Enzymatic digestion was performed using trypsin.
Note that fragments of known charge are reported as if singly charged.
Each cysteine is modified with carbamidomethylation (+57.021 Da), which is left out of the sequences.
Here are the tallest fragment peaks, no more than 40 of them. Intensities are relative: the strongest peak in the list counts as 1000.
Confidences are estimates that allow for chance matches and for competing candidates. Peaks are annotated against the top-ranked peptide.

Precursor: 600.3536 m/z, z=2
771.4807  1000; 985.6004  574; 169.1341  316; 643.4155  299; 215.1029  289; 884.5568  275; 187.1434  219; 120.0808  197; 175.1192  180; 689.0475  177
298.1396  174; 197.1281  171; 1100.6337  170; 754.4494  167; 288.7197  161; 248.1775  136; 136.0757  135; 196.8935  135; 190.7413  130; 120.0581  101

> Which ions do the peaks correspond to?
{"y1": 175.1192, "y5": 643.4155, "y6": 771.4807, "y7": 884.5568, "y8": 985.6004, "y9": 1100.6337, "b2": 215.1029, "y6-NH3": 754.4494, "b3-H2O": 298.1396}

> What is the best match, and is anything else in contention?
VDTLQELLLR
Confidence: 0.99

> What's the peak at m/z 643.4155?
m/z 643.4155 is labelled y5, which refers to the last 5 residues (ELLLR), charge 1+.

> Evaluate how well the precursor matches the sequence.
The error is +0.4 ppm, given a calculated m/z of 600.3533.

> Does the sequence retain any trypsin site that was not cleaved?
Missed cleavages: none.